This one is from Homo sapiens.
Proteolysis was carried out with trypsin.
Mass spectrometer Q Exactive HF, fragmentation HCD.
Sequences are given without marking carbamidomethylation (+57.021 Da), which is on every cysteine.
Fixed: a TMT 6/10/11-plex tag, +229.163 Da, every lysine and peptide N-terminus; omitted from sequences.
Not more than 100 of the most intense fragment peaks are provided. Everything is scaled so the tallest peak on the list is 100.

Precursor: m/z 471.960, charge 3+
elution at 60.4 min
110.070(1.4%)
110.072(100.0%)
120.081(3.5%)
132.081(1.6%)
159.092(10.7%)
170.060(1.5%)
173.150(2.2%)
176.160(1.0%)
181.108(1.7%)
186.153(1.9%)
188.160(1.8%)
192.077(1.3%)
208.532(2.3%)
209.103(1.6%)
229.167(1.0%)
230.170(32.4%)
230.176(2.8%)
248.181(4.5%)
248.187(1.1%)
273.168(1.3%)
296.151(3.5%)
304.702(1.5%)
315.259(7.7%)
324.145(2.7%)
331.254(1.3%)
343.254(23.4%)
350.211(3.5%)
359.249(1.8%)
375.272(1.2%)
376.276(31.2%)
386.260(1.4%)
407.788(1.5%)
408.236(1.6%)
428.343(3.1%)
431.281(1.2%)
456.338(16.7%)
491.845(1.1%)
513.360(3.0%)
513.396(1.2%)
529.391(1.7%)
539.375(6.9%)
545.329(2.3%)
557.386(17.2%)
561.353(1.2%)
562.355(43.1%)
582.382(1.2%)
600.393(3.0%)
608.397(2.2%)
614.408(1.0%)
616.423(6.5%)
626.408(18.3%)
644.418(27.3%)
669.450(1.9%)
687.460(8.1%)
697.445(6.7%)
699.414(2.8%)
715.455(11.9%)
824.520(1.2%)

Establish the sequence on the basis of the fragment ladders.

Given a precursor m/z of 471.960 and a charge of 3+, the neutral mass equals 1412.858 Da.

The y series is read from the C-terminus and starts from water plus a proton (19.018):
y1 376.276: +357.258 = K(+229.16)
y2 562.355: +186.079 = W
y3 699.414: +137.059 = H
Between the last y ion and the whole peptide (MH+): 714.45 = an unresolved gap

The b ions, taken from the N-terminus, build up from a proton (1.007):
b1 343.254: +342.247 = L/I with the terminal +229.16
b2 456.338: +113.084 = L/I
b3 557.386: +101.048 = T
b4 644.418: +87.032 = S
b5 715.455: +71.037 = A
Remaining mass between the last b ion and MH+ - H2O: 680.40 = an unresolved gap

The peptide matched here is LITSAHWK; its mass is calculated as 1412.855 Da. Note that the steps do not separate L from I.

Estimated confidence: 99%
Fragment annotation: 110.072 imm(H), 159.092 imm(W), 181.108 int AH-CO, 209.103 int AH, 230.170 cleaved tag, 273.168 y2-NH3^2, 296.151 int HW-CO, 315.259 a1, 324.145 int HW, 343.254 b1, 350.211 y3^2, 359.249 y1-NH3, 376.276 y1, 428.343 a2, 456.338 b2, 529.391 a3, 539.375 b3-H2O, 545.329 y2-NH3, 557.386 b3, 562.355 y2, 616.423 a4, 626.408 b4-H2O, 644.418 b4, 687.460 a5, 697.445 b5-H2O, 699.414 y3, 715.455 b5